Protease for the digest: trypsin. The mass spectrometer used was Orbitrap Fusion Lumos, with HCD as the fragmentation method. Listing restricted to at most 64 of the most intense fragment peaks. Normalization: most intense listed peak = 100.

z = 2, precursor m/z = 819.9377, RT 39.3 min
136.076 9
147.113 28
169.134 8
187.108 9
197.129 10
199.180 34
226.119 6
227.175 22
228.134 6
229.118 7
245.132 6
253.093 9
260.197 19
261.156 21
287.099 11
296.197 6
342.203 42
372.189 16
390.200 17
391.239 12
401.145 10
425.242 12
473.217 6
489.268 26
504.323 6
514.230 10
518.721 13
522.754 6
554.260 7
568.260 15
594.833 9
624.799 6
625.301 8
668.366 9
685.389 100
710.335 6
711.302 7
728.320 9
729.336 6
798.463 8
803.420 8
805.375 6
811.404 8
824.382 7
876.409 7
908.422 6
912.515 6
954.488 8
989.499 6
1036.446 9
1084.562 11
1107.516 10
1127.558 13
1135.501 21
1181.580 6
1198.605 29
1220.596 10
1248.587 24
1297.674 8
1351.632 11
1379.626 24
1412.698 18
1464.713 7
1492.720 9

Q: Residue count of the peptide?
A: The peptide is 14 residues long.

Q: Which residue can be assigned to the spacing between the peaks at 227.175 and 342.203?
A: A residue mass of 115.027, that of aspartate (D), matches the observed gap of 115.028.

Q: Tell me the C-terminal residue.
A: It is lysine (K).

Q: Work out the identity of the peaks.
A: y1 +K = 147.113 | y2 +N = 261.156 | y3 +E = 390.200 | y4 +V = 489.268 | y6 +PV = 685.389 | y7 +I = 798.463 | y8 +N = 912.515 | y9 +D[+57.0215] = 1084.562 | y10 +N = 1198.605 | y11 +V = 1297.674 | y12 +D = 1412.698 | b2 +IL = 227.175 | b3 +D = 342.203 | b8 = 954.488 | y3-H2O = 372.189 | y6-NH3 = 668.366 | y10-NH3 = 1181.580 | b6-NH3 = 710.335 | b7-NH3 = 824.382 | a2 = 199.180 | int. PV-CO = 169.134 | int. PV = 197.129 | int. NI = 228.134 | int. LD = 229.118 | int. ND[+57.0215] = 287.099 | int. PVV = 296.197 | int. PVVE = 425.242

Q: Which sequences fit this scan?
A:
* ILDVND[+57.0215]NIPVVENK | 90%

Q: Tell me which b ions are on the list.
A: b2, b3 and b8.

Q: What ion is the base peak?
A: That peak, m/z 685.389, is y6: the last 6 residues (PVVENK), charge 1+.